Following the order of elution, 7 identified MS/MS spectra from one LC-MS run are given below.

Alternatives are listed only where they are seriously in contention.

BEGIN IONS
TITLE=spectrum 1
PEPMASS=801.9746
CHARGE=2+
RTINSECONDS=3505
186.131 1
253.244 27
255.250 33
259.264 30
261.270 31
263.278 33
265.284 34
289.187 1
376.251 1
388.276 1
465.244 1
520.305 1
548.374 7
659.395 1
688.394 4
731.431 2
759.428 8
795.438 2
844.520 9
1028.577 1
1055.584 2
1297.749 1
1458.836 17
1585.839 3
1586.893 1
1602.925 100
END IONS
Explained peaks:
844.520: y5
759.428: b6
548.374: y2
688.394: b5
1055.584: b9
731.431: a6
520.305: b3
376.251: b1
Leading candidate: (+304.21)-ASGPAAPAQPK(+304.21), probable
Formula: C59[13C]14H121N15[15N]4O20 | Calculated monoisotopic mass: 1601.9386 Da | Matched intensity: 10% | From protein: H1.10 linker histone (LOC113836998, A0A8C2M9P6) | Residues: 24-34 | Species: Cricetulus griseus

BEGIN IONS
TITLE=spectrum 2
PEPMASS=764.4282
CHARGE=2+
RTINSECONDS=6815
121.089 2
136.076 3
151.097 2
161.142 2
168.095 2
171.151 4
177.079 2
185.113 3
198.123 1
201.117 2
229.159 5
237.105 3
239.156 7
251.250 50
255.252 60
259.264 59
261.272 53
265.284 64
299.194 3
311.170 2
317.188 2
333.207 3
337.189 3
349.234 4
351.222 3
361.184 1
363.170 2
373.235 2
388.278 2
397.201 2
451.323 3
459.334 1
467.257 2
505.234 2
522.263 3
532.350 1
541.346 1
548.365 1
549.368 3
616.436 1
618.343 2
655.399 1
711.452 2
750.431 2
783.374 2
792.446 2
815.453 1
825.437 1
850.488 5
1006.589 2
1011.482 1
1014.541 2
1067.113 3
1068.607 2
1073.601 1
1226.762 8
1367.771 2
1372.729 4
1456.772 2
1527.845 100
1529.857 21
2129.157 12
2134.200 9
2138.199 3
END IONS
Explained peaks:
1527.845: parent
522.263: y4
136.076: imm. Y
783.374: y6
1006.589: b6
505.234: y4-NH3
616.436: b3
1011.482: y8
Leading candidate: (+304.21)-LVVENFPSYR, probable
Formula: C65[13C]7H111N15[15N]2O19 | Calculated monoisotopic mass: 1526.8418 Da | Matched intensity: 20%

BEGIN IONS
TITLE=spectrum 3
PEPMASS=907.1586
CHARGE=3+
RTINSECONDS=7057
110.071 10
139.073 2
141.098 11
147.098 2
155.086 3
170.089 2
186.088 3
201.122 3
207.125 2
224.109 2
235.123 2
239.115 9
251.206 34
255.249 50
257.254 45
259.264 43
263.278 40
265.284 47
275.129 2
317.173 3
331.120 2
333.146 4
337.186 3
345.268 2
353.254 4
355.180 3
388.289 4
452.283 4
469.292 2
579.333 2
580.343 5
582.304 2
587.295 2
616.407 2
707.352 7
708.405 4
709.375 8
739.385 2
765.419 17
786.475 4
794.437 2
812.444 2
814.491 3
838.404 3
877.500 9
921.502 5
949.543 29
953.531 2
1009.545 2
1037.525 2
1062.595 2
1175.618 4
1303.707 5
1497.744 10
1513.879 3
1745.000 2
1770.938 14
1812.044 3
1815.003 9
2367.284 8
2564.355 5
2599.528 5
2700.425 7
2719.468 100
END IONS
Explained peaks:
2719.468: parent
949.543: b6
765.419: b4
1770.938: y14
110.071: imm. H
239.115: y2-H2O
580.343: b2
921.502: y15++
786.475: y4
452.283: b1
708.405: b3
579.333: y7-H2O++
1062.595: y6
Leading candidate: (+304.21)-FQQGIAPSGPAGELEFK(+304.21)PHT, probable
Formula: C112[13C]14H193N27[15N]4O35 | Calculated monoisotopic mass: 2718.4626 Da | Matched intensity: 32% | From protein: Nucleobindin 2 (A0A8C2LRY5) | Residues: 401-420 | Species: Cricetulus griseus

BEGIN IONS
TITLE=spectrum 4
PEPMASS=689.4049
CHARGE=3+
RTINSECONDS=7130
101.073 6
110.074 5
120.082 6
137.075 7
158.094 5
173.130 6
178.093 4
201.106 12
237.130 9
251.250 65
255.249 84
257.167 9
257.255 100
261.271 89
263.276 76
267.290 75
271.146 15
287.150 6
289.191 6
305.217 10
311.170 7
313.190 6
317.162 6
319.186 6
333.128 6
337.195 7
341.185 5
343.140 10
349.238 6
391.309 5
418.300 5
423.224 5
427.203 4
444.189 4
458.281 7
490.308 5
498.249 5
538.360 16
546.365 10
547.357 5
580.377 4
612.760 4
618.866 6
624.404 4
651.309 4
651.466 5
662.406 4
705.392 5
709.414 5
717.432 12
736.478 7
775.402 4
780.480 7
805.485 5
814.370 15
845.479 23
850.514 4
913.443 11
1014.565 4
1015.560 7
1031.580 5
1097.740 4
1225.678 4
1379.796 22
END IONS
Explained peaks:
845.479: b5
538.360: y2
717.432: b4
546.365: b2
305.217: cleaved tag
780.480: y4
1031.580: b7
418.300: b1
1014.565: b7-NH3
Leading candidate: (+304.21)-LQNGQVSLAAELSK(+304.21), probable
Formula: C78[13C]14H158N20[15N]4O28 | Calculated monoisotopic mass: 2065.2028 Da | Matched intensity: 10%

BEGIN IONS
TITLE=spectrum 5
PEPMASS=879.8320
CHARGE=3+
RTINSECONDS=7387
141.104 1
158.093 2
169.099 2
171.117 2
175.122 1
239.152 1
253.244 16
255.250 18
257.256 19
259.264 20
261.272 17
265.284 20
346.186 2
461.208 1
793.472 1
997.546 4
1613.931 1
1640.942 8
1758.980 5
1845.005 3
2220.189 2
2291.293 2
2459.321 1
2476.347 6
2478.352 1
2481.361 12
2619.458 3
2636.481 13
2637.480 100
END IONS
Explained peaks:
2637.480: parent
1640.942: b9
997.546: y10
1845.005: y15
346.186: y3
2220.189: y18
158.093: y1-NH3
461.208: y4
793.472: b4
175.122: y1
Leading candidate: (+304.21)-LLFDETQGK(+304.21)PAVAVVDNGR, probable
Formula: C105[13C]14H195N27[15N]4O35 | Calculated monoisotopic mass: 2636.4783 Da | Matched intensity: 44%

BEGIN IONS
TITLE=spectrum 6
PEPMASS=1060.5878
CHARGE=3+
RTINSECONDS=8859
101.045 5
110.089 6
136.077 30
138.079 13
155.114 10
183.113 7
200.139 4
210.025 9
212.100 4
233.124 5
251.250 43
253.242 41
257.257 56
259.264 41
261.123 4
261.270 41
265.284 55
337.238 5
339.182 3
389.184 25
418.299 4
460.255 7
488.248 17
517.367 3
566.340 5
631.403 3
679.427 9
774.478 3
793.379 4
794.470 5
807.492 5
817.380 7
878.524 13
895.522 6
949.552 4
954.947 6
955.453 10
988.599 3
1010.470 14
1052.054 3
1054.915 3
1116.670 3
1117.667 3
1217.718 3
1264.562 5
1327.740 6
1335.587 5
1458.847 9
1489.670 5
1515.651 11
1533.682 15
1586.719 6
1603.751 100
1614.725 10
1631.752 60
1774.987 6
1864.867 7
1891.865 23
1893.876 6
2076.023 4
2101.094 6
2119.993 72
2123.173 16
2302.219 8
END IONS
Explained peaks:
878.524: y5
679.427: y3
1458.847: b10
2302.219: b18
1327.740: b9-H2O
1774.987: b13
566.340: y2
807.492: y4
949.552: y6
988.599: b6
1054.915: parent-NH3+++
1217.718: b8
774.478: b4
1117.667: b7 M+1
1116.670: b7
Leading candidate: (+304.21)-ELINTLQTQLSQTQAEQAAQLDK(+304.21), probable
Formula: C124[13C]14H233N33[15N]4O47 | Calculated monoisotopic mass: 3178.7331 Da | Matched intensity: 9%

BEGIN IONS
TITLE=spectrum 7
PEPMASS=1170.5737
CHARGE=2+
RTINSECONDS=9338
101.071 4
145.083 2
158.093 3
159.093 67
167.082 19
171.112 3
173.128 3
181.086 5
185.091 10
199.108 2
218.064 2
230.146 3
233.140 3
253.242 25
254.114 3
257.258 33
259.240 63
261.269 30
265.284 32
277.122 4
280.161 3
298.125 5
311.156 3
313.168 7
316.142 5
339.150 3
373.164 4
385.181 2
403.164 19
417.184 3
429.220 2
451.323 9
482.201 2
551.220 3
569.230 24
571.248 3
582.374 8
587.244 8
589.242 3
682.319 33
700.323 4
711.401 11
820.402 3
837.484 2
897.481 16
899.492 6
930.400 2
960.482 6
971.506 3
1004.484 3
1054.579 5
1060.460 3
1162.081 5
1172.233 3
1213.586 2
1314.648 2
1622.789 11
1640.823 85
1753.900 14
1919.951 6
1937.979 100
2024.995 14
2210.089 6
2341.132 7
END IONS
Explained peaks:
1937.979: y14
1640.823: y11
159.093: imm. W
682.319: b6-H2O
569.230: b5-H2O
403.164: b3
167.082: SP-H2O internal
897.481: y4
1753.900: y12
2024.995: y15
1622.789: y11-H2O
711.401: y3
185.091: SP internal
451.323: y1
587.244: b5
960.482: y14-H2O++
1919.951: y14-H2O
101.071: imm. Q
700.323: b6
171.112: PT-CO internal
1004.484: y15-NH3++
482.201: b4-H2O
199.108: PT internal
1314.648: y8
1213.586: y7
Leading candidate: (+42.01)-SWSPSLPTQTC(+57.02)GVWEMK(+304.21), secure
Formula: C98[13C]7H159N23[15N]2O31S2 | Calculated monoisotopic mass: 2339.1251 Da | Matched intensity: 60% | From protein: Inhibitor of nuclear factor kappa-B kinase subunit beta (Ikbkb, A0A8C2MFN1) | Residues: 2-18 | Species: Cricetulus griseus

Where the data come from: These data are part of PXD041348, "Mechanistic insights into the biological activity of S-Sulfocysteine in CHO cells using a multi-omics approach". Taxonomy: Cricetulus griseus. The study examines how S-sulfocysteine, a cysteine derivative used in feeds, is taken up and metabolized by antibody-producing CHO-K1 GS cells during a fed-batch process. Cells fed cysteine or S-sulfocysteine were sampled over culture days for metabolomics and TMT-based proteomics. These runs are high-pH fractions of one TMT-multiplexed day-10 proteome sample. Conditions of this sample: run type: fraction series; strain: CHO-K1 GS; material: cells; extract: tryptic peptides, high pH reversed-phase fraction; fraction: fraction 3. For digestion, trypsin was used. Mass spectrometer: timsTOF Pro.